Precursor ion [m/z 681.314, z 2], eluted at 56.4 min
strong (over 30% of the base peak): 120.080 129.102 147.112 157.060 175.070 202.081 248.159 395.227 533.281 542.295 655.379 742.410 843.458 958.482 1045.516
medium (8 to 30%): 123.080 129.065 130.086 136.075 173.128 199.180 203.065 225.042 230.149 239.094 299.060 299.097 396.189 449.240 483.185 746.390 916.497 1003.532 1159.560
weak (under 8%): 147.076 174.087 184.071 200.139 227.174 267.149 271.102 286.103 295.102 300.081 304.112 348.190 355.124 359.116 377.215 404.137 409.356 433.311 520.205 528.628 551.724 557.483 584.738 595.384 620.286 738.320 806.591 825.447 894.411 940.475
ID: (fo)-SSNSDTSIFFTK (65%); or S(fo)SNSDTSIFFTK (10%); or SS(fo)NSDTSIFFTK (10%)
From protein: Dolichyl-diphosphooligosaccharide--protein glycosyltransferase subunit 3 (OST3, P48439)
Location: 99-110
Protein's organism: Saccharomyces cerevisiae
Assignments (first sequence): 147.112 -> y1+, 248.159 -> y2+, 395.227 -> y3+, 542.295 -> y4+, 655.379 -> y5+, 742.410 -> y6+, 843.458 -> y7+, 958.482 -> y8+, 1045.516 -> y9+, 1159.560 -> y10+, 203.065 -> b2+, 404.137 -> b4+, 129.102 -> y1-H2O+, 130.086 -> y1-NH3+, 230.149 -> y2-H2O+, 377.215 -> y3-H2O+, 825.447 -> y7-H2O+, 940.475 -> y8-H2O+, 299.097 -> b3-H2O+, 300.081 -> b3-NH3+, 175.070 -> a2+, 174.087 -> SN-CO internal, 184.071 -> SN-H2O internal, 202.081 -> SN internal, 286.103 -> SDT-H2O internal, 304.112 -> SDT internal, 348.190 -> SIF internal, 396.189 -> FFT internal, 449.240 -> TSIF internal, 120.080 -> F immonium

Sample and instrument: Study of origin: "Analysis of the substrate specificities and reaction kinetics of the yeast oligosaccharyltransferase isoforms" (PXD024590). The sample is from Saccharomyces cerevisiae. Sample conditions: strain: BY4742 derivative; material: purified oligosaccharyltransferase complex; genotype: OST3 complex only (ost6 deletion, OST3 overexpression, OST4-1D4 tag); extract: tryptic peptides, EndoH deglycosylated. The protein sample was treated with trypsin for digestion. The peptide ions were fragmented by HCD; the mass spectrometer was Q Exactive.